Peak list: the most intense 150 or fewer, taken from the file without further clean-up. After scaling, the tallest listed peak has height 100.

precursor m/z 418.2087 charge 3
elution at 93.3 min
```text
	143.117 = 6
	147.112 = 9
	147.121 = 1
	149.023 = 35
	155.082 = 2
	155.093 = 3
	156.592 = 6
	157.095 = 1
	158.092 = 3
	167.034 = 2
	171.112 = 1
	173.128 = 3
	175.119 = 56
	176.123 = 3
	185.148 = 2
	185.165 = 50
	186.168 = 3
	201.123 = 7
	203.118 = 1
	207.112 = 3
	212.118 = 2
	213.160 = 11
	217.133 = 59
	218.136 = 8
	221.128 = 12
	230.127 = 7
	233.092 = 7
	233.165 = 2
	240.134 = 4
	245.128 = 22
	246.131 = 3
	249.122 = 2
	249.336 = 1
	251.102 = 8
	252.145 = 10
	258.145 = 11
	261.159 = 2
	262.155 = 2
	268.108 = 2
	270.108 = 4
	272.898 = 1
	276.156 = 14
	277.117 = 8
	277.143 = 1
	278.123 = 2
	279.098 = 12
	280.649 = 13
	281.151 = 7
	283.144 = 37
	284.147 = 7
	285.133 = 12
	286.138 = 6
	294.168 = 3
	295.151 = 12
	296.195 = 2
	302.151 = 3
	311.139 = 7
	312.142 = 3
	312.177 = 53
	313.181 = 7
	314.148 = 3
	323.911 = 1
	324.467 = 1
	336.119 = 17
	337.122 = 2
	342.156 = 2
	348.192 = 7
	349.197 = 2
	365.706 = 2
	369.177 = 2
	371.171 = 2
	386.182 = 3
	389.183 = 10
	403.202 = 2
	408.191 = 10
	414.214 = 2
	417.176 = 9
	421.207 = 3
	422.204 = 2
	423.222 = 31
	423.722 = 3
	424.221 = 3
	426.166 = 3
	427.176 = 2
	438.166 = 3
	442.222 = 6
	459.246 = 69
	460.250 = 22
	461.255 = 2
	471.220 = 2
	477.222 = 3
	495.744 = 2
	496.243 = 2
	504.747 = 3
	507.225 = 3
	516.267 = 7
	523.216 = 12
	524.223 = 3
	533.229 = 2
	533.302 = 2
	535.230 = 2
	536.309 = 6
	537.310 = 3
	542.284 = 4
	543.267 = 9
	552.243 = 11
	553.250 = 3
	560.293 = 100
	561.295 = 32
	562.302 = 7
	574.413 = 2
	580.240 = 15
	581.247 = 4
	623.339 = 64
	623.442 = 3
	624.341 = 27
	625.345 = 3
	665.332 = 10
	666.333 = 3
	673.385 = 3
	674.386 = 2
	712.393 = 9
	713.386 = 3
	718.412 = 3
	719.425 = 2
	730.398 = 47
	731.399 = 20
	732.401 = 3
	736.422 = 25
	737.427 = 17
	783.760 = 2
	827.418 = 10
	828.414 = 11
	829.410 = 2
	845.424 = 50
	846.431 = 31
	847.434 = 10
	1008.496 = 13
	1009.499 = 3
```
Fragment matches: 143.117 int. GL-CO, 156.592 y2^2+, 157.095 y2^2+ M+1, 158.092 y1-NH3, 171.112 int. GL, 175.119 y1, 176.123 y1 M+1, 217.133 a2, 218.136 a2 M+1, 221.128 int. TF-CO, 230.127 y3^2+, 245.128 b2, 246.131 b2 M+1, 249.122 int. TF, 251.102 int. YD-CO, 279.098 int. YD, 280.649 y4^2+, 281.151 y4^2+ M+1, 283.144 int. FY-CO, 284.147 int. FY-CO M+1, 285.133 int. FH, 286.138 int. DGL, 294.168 y2-H2O, 295.151 y2-NH3, 311.139 int. FY, 312.142 int. FY M+1, 312.177 y2, 313.181 y2 M+1, 336.119 int. YDG, 337.122 int. YDG M+1, 365.706 y6^2+, 386.182 int. TFH, 408.191 b3, 414.214 y7-H2O^2+, 423.222 y7^2+, 423.722 y7^2+ M+1, 424.221 y7^2+ M+2, 426.166 int. FYD, 442.222 y3-NH3, 459.246 y3, 460.250 y3 M+1, 461.255 y3 M+2, 495.744 y8-H2O^2+, 496.243 y8-H2O^2+ M+1, 504.747 y8^2+, 523.216 b4, 524.223 b4 M+1, 542.284 y4-H2O, 543.267 y4-NH3, 552.243 a5, 553.250 a5 M+1, 560.293 y4, 561.295 y4 M+1, 562.302 y4 M+2, 580.240 b5, 581.247 b5 M+1, 673.385 y5, 674.386 y5 M+1, 712.393 y6-H2O, 730.398 y6, 731.399 y6 M+1, 732.401 y6 M+2, 827.418 y7-H2O, 828.414 y7-H2O M+1, 829.410 y7-H2O M+2, 845.424 y7, 846.431 y7 M+1, 847.434 y7 M+2, 1008.496 y8, 1009.499 y8 M+1
Candidate: PFYDGLTFHR (high, 99%)
Modified residues: none
Calculated mass: 1251.6037 Da
Precursor mass error: +0.5 ppm
Matched intensity: 68%
Cleavages seen: 8 of 9
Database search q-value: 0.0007

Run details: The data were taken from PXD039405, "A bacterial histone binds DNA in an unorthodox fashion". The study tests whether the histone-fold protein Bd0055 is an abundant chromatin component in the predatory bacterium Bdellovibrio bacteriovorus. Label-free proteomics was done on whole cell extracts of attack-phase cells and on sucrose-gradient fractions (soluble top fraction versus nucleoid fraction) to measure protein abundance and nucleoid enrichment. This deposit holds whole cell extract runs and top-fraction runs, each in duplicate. Sample details: organism: Bdellovibrio bacteriovorus; material: cells; extract: whole cell extract; method: Q Exactive, HCD, 120 min gradient. Enzyme used for proteolysis: trypsin. Ions fragmented via HCD.